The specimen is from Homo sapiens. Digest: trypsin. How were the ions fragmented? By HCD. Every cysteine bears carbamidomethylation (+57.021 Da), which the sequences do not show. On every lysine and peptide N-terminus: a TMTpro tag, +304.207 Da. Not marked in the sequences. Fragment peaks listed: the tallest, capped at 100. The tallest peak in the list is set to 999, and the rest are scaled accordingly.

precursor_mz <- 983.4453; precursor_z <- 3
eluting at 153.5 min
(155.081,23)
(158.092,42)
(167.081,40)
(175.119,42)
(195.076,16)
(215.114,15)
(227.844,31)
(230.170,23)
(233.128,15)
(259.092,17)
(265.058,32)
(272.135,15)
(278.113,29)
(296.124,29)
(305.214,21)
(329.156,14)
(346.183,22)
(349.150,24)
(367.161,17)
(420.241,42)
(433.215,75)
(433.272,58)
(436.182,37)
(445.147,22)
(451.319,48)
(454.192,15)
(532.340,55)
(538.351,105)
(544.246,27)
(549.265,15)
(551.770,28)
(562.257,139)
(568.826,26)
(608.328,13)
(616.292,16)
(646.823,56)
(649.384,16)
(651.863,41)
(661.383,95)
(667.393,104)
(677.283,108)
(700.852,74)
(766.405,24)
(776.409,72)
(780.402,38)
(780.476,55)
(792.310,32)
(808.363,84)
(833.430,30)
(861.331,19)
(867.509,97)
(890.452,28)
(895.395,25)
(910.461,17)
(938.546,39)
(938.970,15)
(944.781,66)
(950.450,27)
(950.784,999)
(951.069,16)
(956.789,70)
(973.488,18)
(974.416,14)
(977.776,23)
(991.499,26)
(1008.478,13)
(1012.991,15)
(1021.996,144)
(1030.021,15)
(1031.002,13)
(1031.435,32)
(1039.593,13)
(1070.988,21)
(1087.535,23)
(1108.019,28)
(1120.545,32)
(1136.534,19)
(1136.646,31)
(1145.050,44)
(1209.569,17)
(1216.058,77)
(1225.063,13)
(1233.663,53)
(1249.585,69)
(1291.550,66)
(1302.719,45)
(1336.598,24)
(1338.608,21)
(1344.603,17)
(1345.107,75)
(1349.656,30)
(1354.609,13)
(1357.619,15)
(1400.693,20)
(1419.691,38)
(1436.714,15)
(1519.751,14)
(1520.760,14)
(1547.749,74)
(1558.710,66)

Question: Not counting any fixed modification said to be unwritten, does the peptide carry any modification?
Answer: Yes. Modification(s): phosphorylation on S18.

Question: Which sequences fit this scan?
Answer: DSEGDSLGARPGLPYGLS(+79.97)DDESGGGR, 0.99

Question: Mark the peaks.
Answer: [(175.119, "y1"), (346.183, "y4"), (433.215, "y5"), (562.257, "y6"), (677.283, "y7"), (792.310, "y8"), (1070.988, "y21²⁺"), (420.241, "b1"), (808.363, "b5"), (895.395, "b6"), (1008.478, "b7"), (1136.534, "b9"), (646.823, "b10²⁺"), (780.402, "b13²⁺"), (910.461, "b15²⁺"), (938.970, "b16²⁺"), (158.092, "y1-NH3"), (215.114, "y2-NH3"), (272.135, "y3-NH3"), (329.156, "y4-NH3"), (544.246, "y6-H2O"), (861.331, "y9-H3PO4"), (974.416, "y10-H3PO4"), (1031.435, "y11-H3PO4"), (1291.550, "y13-H3PO4"), (1558.710, "y16-H3PO4"), (1021.996, "y21-H3PO4²⁺"), (1108.019, "y23-H3PO4²⁺"), (1216.058, "y25-H3PO4²⁺"), (1030.021, "b18-H3PO4²⁺"), (1087.535, "b19-H3PO4²⁺"), (1145.050, "b20-H3PO4²⁺"), (1209.569, "b21-H3PO4²⁺"), (1338.608, "b25-H3PO4²⁺"), (950.784, "p-H3PO4³⁺"), (977.776, "p-NH3³⁺"), (155.081, "int(PG)"), (305.214, "intact tag")]